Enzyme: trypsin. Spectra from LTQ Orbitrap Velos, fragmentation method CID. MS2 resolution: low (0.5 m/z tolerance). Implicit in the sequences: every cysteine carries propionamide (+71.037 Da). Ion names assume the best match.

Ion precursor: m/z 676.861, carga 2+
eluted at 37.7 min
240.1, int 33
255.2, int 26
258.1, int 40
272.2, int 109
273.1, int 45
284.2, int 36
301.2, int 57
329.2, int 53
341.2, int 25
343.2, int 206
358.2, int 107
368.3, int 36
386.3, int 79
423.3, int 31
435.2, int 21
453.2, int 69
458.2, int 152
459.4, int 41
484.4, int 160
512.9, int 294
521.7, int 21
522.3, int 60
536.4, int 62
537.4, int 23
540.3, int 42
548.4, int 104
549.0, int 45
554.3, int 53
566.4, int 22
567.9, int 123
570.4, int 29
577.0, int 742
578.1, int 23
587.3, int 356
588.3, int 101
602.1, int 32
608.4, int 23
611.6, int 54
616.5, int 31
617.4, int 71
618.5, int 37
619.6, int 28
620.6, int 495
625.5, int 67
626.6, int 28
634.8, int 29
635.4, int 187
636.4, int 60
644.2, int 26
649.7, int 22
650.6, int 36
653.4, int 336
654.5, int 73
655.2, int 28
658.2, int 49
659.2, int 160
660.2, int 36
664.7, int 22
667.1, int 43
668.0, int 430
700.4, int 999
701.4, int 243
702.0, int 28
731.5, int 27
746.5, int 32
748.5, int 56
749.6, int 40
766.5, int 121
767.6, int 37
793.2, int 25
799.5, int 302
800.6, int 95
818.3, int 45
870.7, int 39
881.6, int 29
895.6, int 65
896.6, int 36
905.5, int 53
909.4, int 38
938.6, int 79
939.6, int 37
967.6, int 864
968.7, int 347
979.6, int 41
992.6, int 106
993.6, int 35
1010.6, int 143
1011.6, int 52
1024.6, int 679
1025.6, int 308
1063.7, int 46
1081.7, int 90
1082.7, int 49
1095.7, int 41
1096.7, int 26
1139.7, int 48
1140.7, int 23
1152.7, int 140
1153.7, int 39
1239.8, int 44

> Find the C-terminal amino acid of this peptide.
Arginine, written R.

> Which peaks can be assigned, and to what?
255.2 y2-NH3, 258.1 b3, 272.2 y2, 301.2 a4, 329.2 b4, 343.2 y3, 358.2 a5, 368.3 b5-H2O, 386.3 b5, 458.2 y4, 459.4 y4 iso1, 484.4 y9^2+, 512.9 y10^2+, 536.4 b7-H2O, 537.4 b7-H2O iso1, 548.4 y11^2+, 554.3 b7, 567.9 y12-H2O^2+, 577.0 y12^2+, 587.3 y5, 588.3 y5 iso1, 620.6 y13^2+, 635.4 b8-H2O, 636.4 b8-H2O iso1, 653.4 b8, 654.5 b8 iso1, 668.0 precursor-H2O^2+, 700.4 y6, 701.4 y6 iso1, 748.5 b9-H2O, 766.5 b9, 767.6 b9 iso1, 799.5 y7, 800.6 y7 iso1, 895.6 b10, 896.6 b10 iso1, 967.6 y9, 968.7 y9 iso1, 992.6 b11-H2O, 993.6 b11-H2O iso1, 1010.6 b11, 1011.6 b11 iso1, 1024.6 y10, 1025.6 y10 iso1, 1063.7 b12-H2O, 1081.7 b12, 1082.7 b12 iso1, 1095.7 y11, 1096.7 y11 iso1, 1152.7 y12, 1153.7 y12 iso1, 1239.8 y13

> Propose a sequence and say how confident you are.
ISGAGPAVLEDAPR
Posterior probability: 0.99